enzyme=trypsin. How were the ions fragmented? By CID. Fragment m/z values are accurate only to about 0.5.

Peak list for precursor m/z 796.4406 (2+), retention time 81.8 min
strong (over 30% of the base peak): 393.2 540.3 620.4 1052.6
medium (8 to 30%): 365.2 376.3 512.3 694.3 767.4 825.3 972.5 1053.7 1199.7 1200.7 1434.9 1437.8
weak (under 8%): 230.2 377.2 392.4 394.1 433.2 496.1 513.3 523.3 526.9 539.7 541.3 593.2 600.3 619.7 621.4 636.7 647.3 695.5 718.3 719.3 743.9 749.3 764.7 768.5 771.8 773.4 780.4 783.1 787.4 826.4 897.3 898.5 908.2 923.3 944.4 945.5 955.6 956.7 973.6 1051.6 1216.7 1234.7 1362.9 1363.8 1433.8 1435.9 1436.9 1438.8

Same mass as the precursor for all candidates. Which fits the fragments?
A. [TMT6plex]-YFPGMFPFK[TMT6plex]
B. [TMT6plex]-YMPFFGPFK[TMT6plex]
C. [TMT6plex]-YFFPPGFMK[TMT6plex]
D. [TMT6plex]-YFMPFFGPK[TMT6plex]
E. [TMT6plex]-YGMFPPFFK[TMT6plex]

Answer: A, [TMT6plex]-YFPGMFPFK[TMT6plex]. b and y ions with a match: 16 for A, 10 for B, 8 for C, 9 for D and 9 for E.

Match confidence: 99%
Explained peaks: 365.2: a1 | 376.3: y1 | 377.2: y1 isotope | 393.2: b1 | 394.1: b1 isotope | 512.3: a2 | 523.3: y2 | 540.3: b2 | 541.3: b2 isotope | 600.3: y8++ | 620.4: y3 | 621.4: y3 isotope | 694.3: b4 | 695.5: b4 isotope | 767.4: y4 | 768.5: y4 isotope | 787.4: parent-H2O++ | 825.3: b5 | 826.4: b5 isotope | 898.5: y5 | 955.6: y6 | 956.7: y6 isotope | 972.5: b6 | 973.6: b6 isotope | 1052.6: y7 | 1053.7: y7 isotope | 1199.7: y8 | 1200.7: y8 isotope | 1216.7: b8